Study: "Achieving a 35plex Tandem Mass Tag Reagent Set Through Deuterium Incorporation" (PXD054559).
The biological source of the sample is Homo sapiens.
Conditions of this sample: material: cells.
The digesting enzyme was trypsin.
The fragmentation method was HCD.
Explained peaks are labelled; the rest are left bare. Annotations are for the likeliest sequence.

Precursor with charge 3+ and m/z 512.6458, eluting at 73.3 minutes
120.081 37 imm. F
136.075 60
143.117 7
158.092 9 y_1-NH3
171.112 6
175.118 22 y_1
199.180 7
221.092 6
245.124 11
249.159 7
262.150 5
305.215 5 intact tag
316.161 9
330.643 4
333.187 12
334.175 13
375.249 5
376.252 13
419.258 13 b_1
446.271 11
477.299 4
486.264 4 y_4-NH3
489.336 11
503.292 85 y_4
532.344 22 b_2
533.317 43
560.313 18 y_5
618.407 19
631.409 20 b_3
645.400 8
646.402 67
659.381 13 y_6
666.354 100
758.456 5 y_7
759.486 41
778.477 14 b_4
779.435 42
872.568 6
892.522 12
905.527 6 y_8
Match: [TMTpro]-NLVFVVGLSQR
ID confidence: highly likely
Modifications: a TMTpro tag on the N-terminus
Chemical formula: C64[13C]7H119N17[15N]2O18
Calculated monoisotopic mass: 1534.9156 Da
Cleavages seen: 8 of 10
From protein: CCR4-NOT transcription complex subunit 4 (CNOT4, O95628)
Residues: 109-119
Stretches of unproven order: L8-Q10